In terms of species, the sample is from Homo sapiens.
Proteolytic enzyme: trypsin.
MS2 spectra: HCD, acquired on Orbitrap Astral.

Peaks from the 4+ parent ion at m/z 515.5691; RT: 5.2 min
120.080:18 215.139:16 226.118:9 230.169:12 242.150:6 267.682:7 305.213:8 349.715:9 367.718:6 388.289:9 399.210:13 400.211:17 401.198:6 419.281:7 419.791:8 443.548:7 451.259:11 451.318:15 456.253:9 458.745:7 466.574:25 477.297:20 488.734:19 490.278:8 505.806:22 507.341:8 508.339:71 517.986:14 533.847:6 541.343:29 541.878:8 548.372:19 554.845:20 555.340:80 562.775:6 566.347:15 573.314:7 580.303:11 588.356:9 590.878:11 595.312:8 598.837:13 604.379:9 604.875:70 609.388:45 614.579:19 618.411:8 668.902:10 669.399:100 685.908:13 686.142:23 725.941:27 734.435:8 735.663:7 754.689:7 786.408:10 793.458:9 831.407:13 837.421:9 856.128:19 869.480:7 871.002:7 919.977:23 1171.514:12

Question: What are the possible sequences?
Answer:
1) [+304.2071]-TK[+304.2071]DGVVEITGK[+304.2071], 99%

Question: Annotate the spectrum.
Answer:
* 451.318 = y1
* 508.339 = y2
* 609.388 = y3
* 419.791 = b2^2
* 477.297 = b3^2
* 505.806 = b4^2
* 555.340 = b5^2
* 604.875 = b6^2
* 669.399 = b7^2
* 725.941 = b8^2
* 215.139 = internal IT
* 401.198 = internal EITG
* 305.213 = intact tag

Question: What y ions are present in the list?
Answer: y1, y2 and y3.

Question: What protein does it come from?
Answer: Heat shock protein beta-1 (HSPB1, P04792), residues 113 to 123.

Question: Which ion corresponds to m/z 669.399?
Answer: Peak at m/z 669.399, assigned b7^2: the first 7 residues (TKDGVVE), charge 2+.

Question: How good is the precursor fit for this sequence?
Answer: Calculation gives m/z 515.5699, hence an error of -1.6 ppm.